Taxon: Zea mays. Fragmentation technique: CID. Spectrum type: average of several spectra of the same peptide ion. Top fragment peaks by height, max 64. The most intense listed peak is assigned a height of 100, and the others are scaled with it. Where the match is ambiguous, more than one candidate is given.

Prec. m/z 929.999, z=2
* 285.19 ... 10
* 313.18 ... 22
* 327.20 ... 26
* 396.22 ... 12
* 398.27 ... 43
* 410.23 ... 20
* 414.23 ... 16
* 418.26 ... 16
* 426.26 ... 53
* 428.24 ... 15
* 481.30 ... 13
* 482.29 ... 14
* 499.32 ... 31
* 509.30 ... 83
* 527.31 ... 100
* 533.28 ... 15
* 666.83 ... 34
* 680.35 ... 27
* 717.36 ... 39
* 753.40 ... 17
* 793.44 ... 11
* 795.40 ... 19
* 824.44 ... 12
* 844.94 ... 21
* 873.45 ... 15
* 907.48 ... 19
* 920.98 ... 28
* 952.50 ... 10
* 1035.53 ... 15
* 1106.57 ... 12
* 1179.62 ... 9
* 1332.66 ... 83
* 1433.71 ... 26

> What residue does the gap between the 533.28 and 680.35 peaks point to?
The spacing of 147.07 matches phenylalanine (F), whose residue mass is 147.07.

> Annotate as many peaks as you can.
418.26 is y4, 533.28 is y5 +D, 680.35 is y6 +F, 793.44 is y7 +I, 907.48 is y8 +N, 1035.53 is y9 +Q, 1106.57 is y10 +A, 1332.66 is y12 +PE, 666.83 is y12^2, 1433.71 is y13 +T, 717.36 is y13^2, 795.40 is y15^2 +GV, 844.94 is y16^2 +V, 873.45 is y17^2 +G, 327.20 is b4, 426.26 is b5 +V, 527.31 is b6 +T, 753.40 is b8 +PE, 824.44 is b9 +A, 952.50 is b10 +Q, 1179.62 is b12 +NI, 509.30 is b6-H2O, 398.27 is a5, 499.32 is a6, 920.98 is parent-H2O^2, 313.18 is internal GVGV

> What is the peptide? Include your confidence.
IGVGVTPEAQNIFDALSK
Chance of being right: 99%
Competing matches: none in contention

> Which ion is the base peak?
Peak at m/z 527.31, assigned b6: the first 6 residues (IGVGVT), charge 1+.

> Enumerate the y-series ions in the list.
y4, y5, y6, y7, y8, y9, y10, y12, y13, y15, y16 and y17.